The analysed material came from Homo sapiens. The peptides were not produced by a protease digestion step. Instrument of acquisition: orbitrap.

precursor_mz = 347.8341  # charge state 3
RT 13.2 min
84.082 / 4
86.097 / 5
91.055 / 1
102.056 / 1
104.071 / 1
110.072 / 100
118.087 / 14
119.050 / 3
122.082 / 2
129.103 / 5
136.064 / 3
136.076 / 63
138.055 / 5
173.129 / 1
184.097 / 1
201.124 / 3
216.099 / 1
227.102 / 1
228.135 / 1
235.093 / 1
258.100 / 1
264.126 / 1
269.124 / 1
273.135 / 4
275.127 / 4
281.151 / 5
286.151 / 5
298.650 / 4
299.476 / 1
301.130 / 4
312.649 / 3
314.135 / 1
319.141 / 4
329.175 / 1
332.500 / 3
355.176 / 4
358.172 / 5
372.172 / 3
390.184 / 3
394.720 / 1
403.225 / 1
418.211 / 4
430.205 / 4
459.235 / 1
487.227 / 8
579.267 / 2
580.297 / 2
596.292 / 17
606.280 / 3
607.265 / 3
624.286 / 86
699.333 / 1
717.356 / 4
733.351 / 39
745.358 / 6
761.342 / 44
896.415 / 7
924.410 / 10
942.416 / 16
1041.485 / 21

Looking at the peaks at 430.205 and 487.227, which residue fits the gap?
Measured gap 57.022 versus residue mass 57.021: a match to glycine (G).

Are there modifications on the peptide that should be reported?
No modification to report.

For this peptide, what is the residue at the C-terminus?
Valine, symbol V.

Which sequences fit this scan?
RESGGHHYV, probability 99%

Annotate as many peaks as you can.
102.056: E immonium, 110.072: H immonium, 118.087: y1, 136.076: Y immonium, 269.124: b2-NH3, 273.135: int(HY-CO), 275.127: int(HH), 281.151: y2, 286.151: b2, 301.130: int(HY), 312.649: b6²⁺, 355.176: b3-H2O, 372.172: b7-H2O²⁺, 418.211: y3, 430.205: b4, 459.235: a5, 487.227: b5, 596.292: a6, 606.280: b6-H2O, 607.265: b6-NH3, 624.286: b6, 733.351: a7, 761.342: b7, 896.415: a8, 924.410: b8, 1041.485: p

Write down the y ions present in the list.
y1, y2 and y3.